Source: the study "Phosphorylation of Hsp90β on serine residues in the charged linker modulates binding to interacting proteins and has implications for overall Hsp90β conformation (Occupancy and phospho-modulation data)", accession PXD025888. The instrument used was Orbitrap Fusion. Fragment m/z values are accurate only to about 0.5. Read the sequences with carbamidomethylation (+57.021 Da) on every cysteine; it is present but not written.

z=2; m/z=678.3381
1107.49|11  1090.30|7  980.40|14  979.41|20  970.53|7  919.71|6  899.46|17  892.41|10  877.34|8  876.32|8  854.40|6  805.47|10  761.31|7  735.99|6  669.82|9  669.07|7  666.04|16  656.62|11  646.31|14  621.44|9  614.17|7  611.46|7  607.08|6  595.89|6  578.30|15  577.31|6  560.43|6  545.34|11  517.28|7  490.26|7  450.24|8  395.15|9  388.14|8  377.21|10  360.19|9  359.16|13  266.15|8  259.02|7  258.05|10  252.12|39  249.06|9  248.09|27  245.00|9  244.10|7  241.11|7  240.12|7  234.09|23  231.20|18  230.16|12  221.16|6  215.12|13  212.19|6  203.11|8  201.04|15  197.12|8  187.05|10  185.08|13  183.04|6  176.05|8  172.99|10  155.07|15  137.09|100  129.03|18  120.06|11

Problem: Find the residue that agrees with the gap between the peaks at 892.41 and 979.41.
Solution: gap=87.00; residue=serine (S); residue mass=87.03

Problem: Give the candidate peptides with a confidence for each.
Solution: FTQSSNLQQHR(+10), 99%

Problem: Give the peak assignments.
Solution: 185.08 (y1), 221.16 (a2), 231.20 (b2-H2O), 249.06 (b2), 359.16 (b3-H2O), 377.21 (b3), 450.24 (y3), 490.26 (y8 2+), 545.34 (y9-H2O 2+), 578.30 (y4), 595.89 (y10-H2O 2+), 761.31 (b7-NH3), 805.47 (y6), 892.41 (y7), 979.41 (y8), 980.40 (y8 isotope), 1107.49 (y9)

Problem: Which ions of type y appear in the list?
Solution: y1, y3, y4, y6, y7, y8 and y9.

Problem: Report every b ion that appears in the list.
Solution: b2 and b3.

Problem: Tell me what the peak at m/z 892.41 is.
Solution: m/z 892.41 is identified as y7, representing the last 7 residues (SNLQQHR), charge 1+.

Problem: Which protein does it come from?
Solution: Zinc finger protein 526 (ZNF526, Q8TF50), residues 537 to 547.